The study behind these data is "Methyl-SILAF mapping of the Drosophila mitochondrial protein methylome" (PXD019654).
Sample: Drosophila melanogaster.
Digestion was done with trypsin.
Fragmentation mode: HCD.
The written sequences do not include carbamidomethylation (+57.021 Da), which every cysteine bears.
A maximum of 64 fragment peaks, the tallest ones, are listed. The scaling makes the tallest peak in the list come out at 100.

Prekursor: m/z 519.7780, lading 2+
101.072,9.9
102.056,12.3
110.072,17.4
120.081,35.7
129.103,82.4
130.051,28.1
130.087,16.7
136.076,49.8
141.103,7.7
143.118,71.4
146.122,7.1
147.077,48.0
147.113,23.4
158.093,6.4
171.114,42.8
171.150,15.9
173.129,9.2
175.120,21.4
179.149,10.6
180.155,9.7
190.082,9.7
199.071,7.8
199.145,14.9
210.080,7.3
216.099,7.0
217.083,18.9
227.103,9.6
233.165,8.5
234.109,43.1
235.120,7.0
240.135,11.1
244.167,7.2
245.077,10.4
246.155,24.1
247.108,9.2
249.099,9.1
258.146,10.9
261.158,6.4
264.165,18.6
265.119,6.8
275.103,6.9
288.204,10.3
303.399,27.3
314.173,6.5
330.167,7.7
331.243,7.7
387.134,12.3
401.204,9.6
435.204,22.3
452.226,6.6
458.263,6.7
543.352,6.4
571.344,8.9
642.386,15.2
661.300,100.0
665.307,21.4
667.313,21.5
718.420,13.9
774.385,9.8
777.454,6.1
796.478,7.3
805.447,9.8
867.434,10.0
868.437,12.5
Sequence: KITDIAYSQ 99%
Modified residues: none
Formula: C46H75N11O16
Calculated monoisotopic mass: 1037.5393 Da
Mass error: +2.0 ppm
Explained intensity: 24%
Cleavages seen: 5 of 8
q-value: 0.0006
Organism: Drosophila melanogaster
Neutral mass: 1037.541 Da
Termini: one end was not made by the enzyme
Annotation:
- y1, 147.08
- y2, 234.11
- b4, 458.26
- b5, 571.34
- b6, 642.39
- b7, 805.45
- y1-NH3, 130.05
- y2-H2O, 216.10
- y2-NH3, 217.08
- a5, 543.35
- a7, 777.45
- internal ITD, 330.17
- internal TDIA, 401.20
- immonium Q, 101.07
- immonium Y, 136.08